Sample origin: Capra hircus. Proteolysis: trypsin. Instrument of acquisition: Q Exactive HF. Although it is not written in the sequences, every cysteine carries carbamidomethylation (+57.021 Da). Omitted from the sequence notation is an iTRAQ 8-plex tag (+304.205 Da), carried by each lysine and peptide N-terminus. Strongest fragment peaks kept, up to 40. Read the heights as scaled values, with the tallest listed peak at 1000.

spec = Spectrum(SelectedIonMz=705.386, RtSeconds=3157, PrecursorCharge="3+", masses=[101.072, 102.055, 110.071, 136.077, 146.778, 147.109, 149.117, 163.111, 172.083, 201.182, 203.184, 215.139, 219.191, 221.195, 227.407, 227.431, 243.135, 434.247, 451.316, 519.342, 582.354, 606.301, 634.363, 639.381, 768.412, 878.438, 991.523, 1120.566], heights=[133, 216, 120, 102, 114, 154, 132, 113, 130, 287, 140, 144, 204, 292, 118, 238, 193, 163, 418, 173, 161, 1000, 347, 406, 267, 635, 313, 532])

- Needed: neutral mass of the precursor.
  Neutral mass = 3 × (m/z − 1.00728) = 2113.136 Da.

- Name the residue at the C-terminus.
  Lysine (K).

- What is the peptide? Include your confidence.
  TLN[+0.9840]DELEIIEGMK
ID confidence: 0.98
Lower-ranked matches: none in contention

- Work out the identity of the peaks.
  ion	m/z
E immonium	102.055
int. EL-CO	215.139
int. EL	243.135
y1	451.316
b2	519.342
y2	582.354
b3	634.363
y3	639.381
y4	768.412
b5	878.438
b6	991.523
b7	1120.566